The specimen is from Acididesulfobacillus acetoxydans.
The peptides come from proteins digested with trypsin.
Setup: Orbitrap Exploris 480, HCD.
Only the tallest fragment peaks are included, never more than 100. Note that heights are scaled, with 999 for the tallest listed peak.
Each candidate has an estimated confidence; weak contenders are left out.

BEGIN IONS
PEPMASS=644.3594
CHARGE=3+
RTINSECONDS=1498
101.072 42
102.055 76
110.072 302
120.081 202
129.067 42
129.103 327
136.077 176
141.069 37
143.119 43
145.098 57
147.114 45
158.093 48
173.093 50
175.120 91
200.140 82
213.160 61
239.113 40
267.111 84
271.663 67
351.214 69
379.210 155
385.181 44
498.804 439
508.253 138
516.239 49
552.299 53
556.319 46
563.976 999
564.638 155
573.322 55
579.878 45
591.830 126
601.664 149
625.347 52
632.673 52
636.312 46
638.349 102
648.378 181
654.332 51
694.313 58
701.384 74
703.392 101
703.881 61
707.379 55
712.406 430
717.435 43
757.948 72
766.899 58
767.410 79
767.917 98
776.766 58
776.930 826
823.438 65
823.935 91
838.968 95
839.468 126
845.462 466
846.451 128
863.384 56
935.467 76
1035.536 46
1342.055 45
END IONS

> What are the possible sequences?
GAIHEQIADVILERNPR
Confidence: very high, 99%

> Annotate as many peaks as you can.
y14+++ = 563.976 | y13++ = 776.930 | y14++ = 845.462 | y8++ = 498.804 | y12++ = 712.406 | imm H = 110.072 | y11++ = 648.378 | b4 = 379.210 | b5 = 508.253 | y10++ = 591.830 | parent-H2O+++ = 638.349 | y13-H2O++ = 767.917 | y1 = 175.120 | int. HE = 267.111 | imm E = 102.055 | b9 = 935.467 | a4 = 351.214 | y4++ = 271.663 | int. VI = 213.160 | y16+++ = 625.347 | y5-NH3 = 654.332 | y1-NH3 = 158.093 | b6 = 636.312 | y9++ = 556.319 | b2 = 129.067 | a2 = 101.072 | int. HE-CO = 239.113